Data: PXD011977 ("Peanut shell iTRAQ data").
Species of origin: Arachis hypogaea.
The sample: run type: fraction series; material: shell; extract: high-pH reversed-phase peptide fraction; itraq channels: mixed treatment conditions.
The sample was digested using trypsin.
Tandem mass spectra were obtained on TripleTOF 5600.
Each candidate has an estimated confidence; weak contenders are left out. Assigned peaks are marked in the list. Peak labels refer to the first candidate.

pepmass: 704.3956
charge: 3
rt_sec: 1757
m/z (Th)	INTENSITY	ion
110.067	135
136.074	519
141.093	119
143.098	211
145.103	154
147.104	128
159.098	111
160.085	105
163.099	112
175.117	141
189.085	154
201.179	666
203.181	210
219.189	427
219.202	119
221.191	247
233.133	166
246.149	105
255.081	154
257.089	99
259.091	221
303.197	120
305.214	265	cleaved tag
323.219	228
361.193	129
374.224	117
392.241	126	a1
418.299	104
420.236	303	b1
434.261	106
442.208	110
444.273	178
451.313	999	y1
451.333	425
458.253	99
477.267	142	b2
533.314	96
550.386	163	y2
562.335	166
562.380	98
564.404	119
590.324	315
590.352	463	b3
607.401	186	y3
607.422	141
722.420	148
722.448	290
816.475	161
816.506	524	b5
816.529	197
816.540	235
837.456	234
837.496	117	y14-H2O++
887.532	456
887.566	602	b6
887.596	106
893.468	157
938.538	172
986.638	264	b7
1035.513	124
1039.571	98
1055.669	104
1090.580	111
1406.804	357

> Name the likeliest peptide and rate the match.
[iTRAQ8plex]-DGILLAVSTTDNGVK[iTRAQ8plex] (99%)